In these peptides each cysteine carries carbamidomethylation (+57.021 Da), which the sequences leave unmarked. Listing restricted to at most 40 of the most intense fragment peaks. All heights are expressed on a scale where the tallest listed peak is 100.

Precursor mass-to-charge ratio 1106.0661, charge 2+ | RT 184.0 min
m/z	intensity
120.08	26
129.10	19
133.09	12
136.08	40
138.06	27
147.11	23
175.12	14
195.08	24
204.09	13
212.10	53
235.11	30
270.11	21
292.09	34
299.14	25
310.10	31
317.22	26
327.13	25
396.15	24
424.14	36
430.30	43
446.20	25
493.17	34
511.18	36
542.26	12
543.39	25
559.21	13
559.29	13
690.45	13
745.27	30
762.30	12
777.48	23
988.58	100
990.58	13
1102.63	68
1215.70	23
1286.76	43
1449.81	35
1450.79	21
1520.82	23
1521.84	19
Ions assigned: immonium F 120.08, y1-H2O+ 129.10, immonium Y 136.08, y1+ 147.11, b2-NH3+ 195.08, b2+ 212.10, int. YA 235.11, int. PDG 270.11, a3+ 299.14, b3-NH3+ 310.10, y3+ 317.22, b3+ 327.13, b5-NH3+ 424.14, y4+ 430.30, int. PNSF 446.20, b6-NH3+ 511.18, y5+ 543.39, int. PNSFI 559.29, y6+ 690.45, b8-NH3+ 745.27, b8+ 762.30, y7+ 777.48, y9+ 988.58, y10+ 1102.63, y11+ 1215.70, y12+ 1286.76, y13+ 1449.81
Interpretation: NPDGGSYAYAINPNSFILGLK - 99%
Modified residues: none; Error: +7.6 ppm; Backbone bonds with an ion: 13 of 20; Source protein: 2'-5'-oligoadenylate synthase-like protein (OASL, Q15646); Organism: Homo sapiens; Neutral mass: 2210.118 Da; Order taken from the database: N1-P2, G4-A8, P13-N14, G19-L20

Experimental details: In terms of species, the sample is from Homo sapiens. The sample: material: breast tumour tissue (FFPE) spiked with super-SILAC mix. Proteins were digested with trypsin. The spectra were recorded with HCD fragmentation.